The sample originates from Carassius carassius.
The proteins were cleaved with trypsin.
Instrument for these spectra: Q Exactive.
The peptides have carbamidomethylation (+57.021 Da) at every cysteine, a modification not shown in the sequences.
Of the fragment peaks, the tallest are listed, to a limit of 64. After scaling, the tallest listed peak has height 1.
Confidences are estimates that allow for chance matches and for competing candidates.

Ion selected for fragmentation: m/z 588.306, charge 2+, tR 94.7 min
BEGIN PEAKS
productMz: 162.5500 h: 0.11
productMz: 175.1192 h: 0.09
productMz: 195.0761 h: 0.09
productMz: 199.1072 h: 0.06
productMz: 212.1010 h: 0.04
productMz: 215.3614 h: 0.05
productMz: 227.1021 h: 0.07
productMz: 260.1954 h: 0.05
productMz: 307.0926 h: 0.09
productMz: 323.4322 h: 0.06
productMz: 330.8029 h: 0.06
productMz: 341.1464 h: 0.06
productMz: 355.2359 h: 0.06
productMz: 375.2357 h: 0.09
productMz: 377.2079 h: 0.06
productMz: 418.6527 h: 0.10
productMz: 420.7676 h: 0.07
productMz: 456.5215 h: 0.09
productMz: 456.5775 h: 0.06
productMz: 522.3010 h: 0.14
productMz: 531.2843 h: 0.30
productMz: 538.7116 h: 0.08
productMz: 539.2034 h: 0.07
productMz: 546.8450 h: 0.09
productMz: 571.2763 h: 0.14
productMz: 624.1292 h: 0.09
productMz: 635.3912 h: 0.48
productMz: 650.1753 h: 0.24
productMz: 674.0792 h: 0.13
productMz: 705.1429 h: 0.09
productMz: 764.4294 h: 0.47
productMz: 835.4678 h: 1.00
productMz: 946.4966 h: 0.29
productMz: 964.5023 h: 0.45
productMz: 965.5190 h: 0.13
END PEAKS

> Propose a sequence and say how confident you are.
{"NPEAELFSLR": "99%"}

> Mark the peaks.
175.1192 -> y1 | 375.2357 -> y3 | 522.3010 -> y4 | 635.3912 -> y5 | 764.4294 -> y6 | 835.4678 -> y7 | 964.5023 -> y8 | 531.2843 -> y9^2 | 212.1010 -> b2 | 341.1464 -> b3 | 946.4966 -> y8-H2O | 195.0761 -> b2-NH3 | 199.1072 -> internal PE-CO | 227.1021 -> internal PE

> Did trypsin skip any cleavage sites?
No missed sites.

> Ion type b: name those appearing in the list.
b2 and b3.

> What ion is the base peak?
m/z 835.4678: y7, the last 7 residues (AELFSLR), charge 1+.